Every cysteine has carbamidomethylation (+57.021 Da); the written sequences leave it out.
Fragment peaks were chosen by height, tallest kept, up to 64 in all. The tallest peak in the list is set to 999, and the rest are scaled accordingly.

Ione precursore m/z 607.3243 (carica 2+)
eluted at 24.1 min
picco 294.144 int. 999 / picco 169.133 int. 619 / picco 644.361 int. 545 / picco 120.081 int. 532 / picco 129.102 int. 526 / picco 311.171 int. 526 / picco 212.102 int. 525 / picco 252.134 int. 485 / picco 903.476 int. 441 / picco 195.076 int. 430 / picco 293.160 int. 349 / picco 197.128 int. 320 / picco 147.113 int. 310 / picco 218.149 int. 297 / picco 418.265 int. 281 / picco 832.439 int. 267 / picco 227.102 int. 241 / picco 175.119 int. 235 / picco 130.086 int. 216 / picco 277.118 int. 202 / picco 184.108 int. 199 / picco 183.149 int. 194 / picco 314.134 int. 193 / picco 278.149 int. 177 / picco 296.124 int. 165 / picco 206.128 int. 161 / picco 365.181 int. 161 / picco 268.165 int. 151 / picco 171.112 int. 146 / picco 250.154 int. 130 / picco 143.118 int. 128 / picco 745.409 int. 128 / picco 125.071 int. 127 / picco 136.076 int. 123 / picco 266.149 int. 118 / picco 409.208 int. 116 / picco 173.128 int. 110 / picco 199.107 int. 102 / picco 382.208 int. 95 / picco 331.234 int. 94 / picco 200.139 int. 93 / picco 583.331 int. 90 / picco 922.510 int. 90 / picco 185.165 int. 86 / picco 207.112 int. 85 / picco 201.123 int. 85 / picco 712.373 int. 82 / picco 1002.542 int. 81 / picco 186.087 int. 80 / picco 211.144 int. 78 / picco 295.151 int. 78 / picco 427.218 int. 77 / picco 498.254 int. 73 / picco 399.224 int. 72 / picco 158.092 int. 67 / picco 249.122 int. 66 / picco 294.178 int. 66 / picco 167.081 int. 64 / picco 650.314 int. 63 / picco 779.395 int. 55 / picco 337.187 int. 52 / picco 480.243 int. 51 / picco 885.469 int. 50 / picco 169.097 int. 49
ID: NPVASTPESIAK
Match confidence: near certain
Could also be: -
Modifications: none | Molecular formula: C52H88N14O19 | Theoretical neutral mass: 1212.6350 Da | Precursor error: -0.8 ppm | Matched intensity: 70% | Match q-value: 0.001 | Residues the ladder does not order: N1-P2, P7-E8
Explained peaks:
picco 294.144 int. 999 <b3-NH3+> / picco 169.133 int. 619 <int. PV-CO> / picco 644.361 int. 545 <y6+> / picco 120.081 int. 532 <?> / picco 129.102 int. 526 <y1-H2O+> / picco 311.171 int. 526 <b3+> / picco 212.102 int. 525 <b2+> / picco 252.134 int. 485 <?> / picco 903.476 int. 441 <y9+> / picco 195.076 int. 430 <b2-NH3+> / picco 293.160 int. 349 <b3-H2O+> / picco 197.128 int. 320 <int. PV> / picco 147.113 int. 310 <y1+> / picco 218.149 int. 297 <y2+> / picco 418.265 int. 281 <y4+> / picco 832.439 int. 267 <y8+> / picco 227.102 int. 241 <int. PE> / picco 175.119 int. 235 <?> / picco 130.086 int. 216 <y1-NH3+> / picco 277.118 int. 202 <?> / picco 184.108 int. 199 <a2+> / picco 183.149 int. 194 <?> / picco 314.134 int. 193 <int. PES> / picco 278.149 int. 177 <?> / picco 296.124 int. 165 <int. PES-H2O> / picco 206.128 int. 161 <?> / picco 365.181 int. 161 <b4-NH3+> / picco 268.165 int. 151 <int. PVA> / picco 171.112 int. 146 <int. VA> / picco 250.154 int. 130 <?> / picco 143.118 int. 128 <int. VA-CO> / picco 745.409 int. 128 <y7+> / picco 125.071 int. 127 <?> / picco 136.076 int. 123 <?> / picco 266.149 int. 118 <?> / picco 409.208 int. 116 <?> / picco 173.128 int. 110 <?> / picco 199.107 int. 102 <int. TP> / picco 382.208 int. 95 <b4+> / picco 331.234 int. 94 <y3+> / picco 200.139 int. 93 <y2-H2O+> / picco 583.331 int. 90 <?> / picco 922.510 int. 90 <?> / picco 185.165 int. 86 <?> / picco 207.112 int. 85 <?> / picco 201.123 int. 85 <y2-NH3+> / picco 712.373 int. 82 <?> / picco 1002.542 int. 81 <y10+> / picco 186.087 int. 80 <?> / picco 211.144 int. 78 <?> / picco 295.151 int. 78 <?> / picco 427.218 int. 77 <int. PESI> / picco 498.254 int. 73 <int. PESIA> / picco 399.224 int. 72 <?> / picco 158.092 int. 67 <?> / picco 249.122 int. 66 <?> / picco 294.178 int. 66 <?> / picco 167.081 int. 64 <?> / picco 650.314 int. 63 <b7-NH3+> / picco 779.395 int. 55 <?> / picco 337.187 int. 52 <?> / picco 480.243 int. 51 <?> / picco 885.469 int. 50 <y9-H2O+> / picco 169.097 int. 49 <?>

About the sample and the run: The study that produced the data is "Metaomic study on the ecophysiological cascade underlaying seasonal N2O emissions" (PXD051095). Recorded for this sample: organism: wastewater treatment plant microbial community; extract: total protein, tryptic peptides. Peptides were generated by digestion with trypsin. For these measurements the instrument was Q Exactive Plus and fragmentation was done by HCD.